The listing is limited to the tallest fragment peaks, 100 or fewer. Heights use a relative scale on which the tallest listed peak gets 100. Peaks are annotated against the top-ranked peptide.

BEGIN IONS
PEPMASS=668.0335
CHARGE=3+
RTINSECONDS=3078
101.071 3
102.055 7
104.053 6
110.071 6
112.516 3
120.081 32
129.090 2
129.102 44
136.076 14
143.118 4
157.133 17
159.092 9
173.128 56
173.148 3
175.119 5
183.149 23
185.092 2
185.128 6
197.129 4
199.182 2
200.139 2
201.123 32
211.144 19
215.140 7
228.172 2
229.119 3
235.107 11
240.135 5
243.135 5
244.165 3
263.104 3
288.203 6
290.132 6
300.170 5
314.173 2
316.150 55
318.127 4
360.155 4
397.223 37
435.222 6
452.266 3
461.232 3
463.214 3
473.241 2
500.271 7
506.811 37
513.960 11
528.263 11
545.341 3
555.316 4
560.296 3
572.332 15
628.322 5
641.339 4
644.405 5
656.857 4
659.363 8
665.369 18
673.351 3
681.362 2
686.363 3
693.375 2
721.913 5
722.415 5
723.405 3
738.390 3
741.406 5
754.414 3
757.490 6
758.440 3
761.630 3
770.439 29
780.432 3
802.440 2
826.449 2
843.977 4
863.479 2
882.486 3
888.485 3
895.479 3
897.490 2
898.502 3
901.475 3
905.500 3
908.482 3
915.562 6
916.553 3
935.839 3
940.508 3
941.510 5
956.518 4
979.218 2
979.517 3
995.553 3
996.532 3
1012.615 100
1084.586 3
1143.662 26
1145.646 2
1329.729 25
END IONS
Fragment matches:
- 102.055: imm E
- 104.053: imm M
- 120.081: imm F
- 157.133: int(AL-CO)
- 159.092: imm W
- 173.128: a2
- 175.119: y1
- 183.149: int(PI-CO)
- 185.092: int(PS)
- 185.128: int(AL)
- 201.123: b2
- 211.144: int(PI)
- 215.140: int(EL-CO)
- 228.172: int(VK)
- 229.119: int(LD)
- 235.107: int(DF-CO)
- 243.135: int(EL)
- 263.104: int(DF)
- 288.203: y2
- 290.132: int(WM-CO)
- 300.170: int(IW)
- 316.150: b3
- 318.127: int(WM)
- 360.155: int(DFP)
- 397.223: int(PIW)
- 435.222: a4
- 463.214: b4
- 473.241: int(LDFP)
- 506.811: y9^2
- 528.263: int(PIWM)
- 545.341: y4
- 572.332: y10^2
- 644.405: y5
- 656.857: y11-NH3^2
- 665.369: y11^2
- 673.351: b6
- 721.913: y12^2
- 722.415: y12^2 iso1
- 757.490: y6
- 770.439: y13^2
- 843.977: y14^2
- 901.475: y15^2
- 915.562: y8
- 1012.615: y9
- 1143.662: y10
- 1329.729: y11
First choice: SLDFPIWMPSALVKELR [99%]
PTMs: none; Calculated mass: 2001.0758 Da; Explained intensity: 74%; Backbone bonds with an ion: 13 of 16; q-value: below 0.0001; From protein: ABC transporter permease (Amuc_1167, B2URA7); Taxon: Akkermansia muciniphila; Residues the ladder does not order: S1-L2, S10-A11, K14-E15

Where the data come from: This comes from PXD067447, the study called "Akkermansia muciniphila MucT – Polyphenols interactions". Sample origin: Akkermansia muciniphila ATCC BAA-835. Conditions of this sample: strain: MucT (ATCC BAA-835); material: cells; medium: basal medium; treatment: vehicle control; time: 21 h. Digestion protease: trypsin. The fragmentation method was HCD, and the measurements were made on Orbitrap Exploris 480.